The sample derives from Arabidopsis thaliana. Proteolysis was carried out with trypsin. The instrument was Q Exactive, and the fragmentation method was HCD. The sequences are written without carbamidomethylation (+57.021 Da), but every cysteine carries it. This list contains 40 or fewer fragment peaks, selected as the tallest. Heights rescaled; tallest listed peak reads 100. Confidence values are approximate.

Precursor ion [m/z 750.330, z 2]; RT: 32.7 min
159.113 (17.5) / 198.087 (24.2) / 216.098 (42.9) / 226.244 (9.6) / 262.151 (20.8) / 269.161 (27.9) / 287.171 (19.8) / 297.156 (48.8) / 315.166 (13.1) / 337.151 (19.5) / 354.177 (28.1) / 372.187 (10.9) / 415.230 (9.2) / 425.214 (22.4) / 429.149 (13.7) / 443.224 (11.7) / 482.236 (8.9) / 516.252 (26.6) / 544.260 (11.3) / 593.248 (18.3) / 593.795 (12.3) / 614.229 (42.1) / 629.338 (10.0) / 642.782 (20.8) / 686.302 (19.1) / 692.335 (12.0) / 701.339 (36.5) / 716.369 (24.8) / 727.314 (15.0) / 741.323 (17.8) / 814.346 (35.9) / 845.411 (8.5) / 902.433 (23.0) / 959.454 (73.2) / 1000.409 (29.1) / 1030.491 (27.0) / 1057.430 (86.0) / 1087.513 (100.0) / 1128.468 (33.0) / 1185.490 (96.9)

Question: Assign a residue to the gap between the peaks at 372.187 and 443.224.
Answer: For a gap of 71.037, the match is alanine (A), with residue mass 71.037.

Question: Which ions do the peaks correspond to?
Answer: 262.151: y2 +SR, 429.149: y3 +S(ph), 614.229: y5 +GQ, 727.314: y6 +L, 814.346: y7 +S, 1000.409: y9 +GE, 1057.430: y10 +G, 1128.468: y11 +A, 1185.490: y12 +G, 593.248: y12 2+, 642.782: y13 2+ +V, 216.098: b3 +GAS, 315.166: b4 +V, 372.187: b5 +G, 443.224: b6 +A, 516.252: y5-H3PO4, 629.338: y6-H3PO4, 716.369: y7-H3PO4, 845.411: y8-H3PO4, 902.433: y9-H3PO4, 959.454: y10-H3PO4, 1030.491: y11-H3PO4, 1087.513: y12-H3PO4, 544.260: y12-H3PO4 2+, 593.795: y13-H3PO4 2+, 198.087: b3-H2O, 297.156: b4-H2O, 354.177: b5-H2O, 425.214: b6-H2O, 482.236: b7-H2O, 287.171: a4, 415.230: a6, 701.339: prec-H3PO4 2+, 741.323: prec-H2O 2+

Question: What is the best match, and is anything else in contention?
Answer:
#1 GASVGAGGESLGQS(ph)SR [90%]
#2 GASVGAGGESLGQSS(ph)R [5%]
Same sequence; the site is what is uncertain.

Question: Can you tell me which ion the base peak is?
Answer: Ion: y12-H3PO4. m/z: 1087.513. Corresponds to the last 12 residues (GAGGESLGQSSR), charge 1+ after loss of phosphoric acid.

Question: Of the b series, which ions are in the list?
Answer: b3, b4, b5 and b6.